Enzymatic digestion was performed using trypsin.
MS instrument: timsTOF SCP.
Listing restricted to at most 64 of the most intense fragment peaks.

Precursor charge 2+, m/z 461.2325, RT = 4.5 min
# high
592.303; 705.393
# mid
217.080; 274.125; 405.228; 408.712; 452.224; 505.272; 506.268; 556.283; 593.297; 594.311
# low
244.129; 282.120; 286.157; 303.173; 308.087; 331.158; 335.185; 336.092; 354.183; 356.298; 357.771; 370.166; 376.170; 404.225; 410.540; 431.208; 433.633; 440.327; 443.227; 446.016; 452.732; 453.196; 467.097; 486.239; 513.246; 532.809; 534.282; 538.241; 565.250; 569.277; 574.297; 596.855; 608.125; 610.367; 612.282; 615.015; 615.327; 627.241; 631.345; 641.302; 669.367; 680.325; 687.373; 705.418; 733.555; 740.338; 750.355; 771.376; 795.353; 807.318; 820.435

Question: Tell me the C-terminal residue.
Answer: Arginine, symbol R.

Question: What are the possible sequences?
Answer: SELSTTQR
Confidence: 0.99

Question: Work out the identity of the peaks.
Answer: 217.08 b2 | 303.17 y2 | 331.16 int. TTQ | 404.23 y3 | 408.71 y7-H2O++ | 452.22 prec-H2O++ | 505.27 y4 | 574.30 y5-H2O | 592.30 y5 | 687.37 y6-H2O | 705.39 y6